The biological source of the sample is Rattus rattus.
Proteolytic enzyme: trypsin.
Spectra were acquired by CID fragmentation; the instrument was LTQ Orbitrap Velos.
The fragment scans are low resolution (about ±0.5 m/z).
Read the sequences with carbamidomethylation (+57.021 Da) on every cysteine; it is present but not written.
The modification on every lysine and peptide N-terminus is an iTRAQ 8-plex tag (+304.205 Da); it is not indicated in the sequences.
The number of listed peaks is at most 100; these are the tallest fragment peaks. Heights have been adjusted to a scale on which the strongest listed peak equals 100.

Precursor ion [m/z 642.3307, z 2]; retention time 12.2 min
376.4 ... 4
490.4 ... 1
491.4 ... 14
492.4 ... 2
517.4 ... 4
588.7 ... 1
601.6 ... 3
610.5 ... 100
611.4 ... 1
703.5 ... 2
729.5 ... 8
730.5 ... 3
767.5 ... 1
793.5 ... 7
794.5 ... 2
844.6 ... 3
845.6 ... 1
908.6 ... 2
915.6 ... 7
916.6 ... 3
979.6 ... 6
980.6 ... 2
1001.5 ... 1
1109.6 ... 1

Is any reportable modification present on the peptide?
Modified: yes (oxidation on M3).

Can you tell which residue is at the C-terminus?
The residue is arginine (R).

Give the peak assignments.
376.4,b(1)
491.4,b(2)
492.4,b(2) iso1
517.4,y(4)
610.5,a(3)
767.5,b(4)
793.5,y(6)
794.5,y(6) iso1
1109.6,b(7)

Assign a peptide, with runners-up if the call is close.
1. ADM[Oxidation]ETLQR [0.99]

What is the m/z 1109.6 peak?
Ion b(7) is the peak at m/z 1109.6: the first 7 residues (ADMETLQ), charge 1+.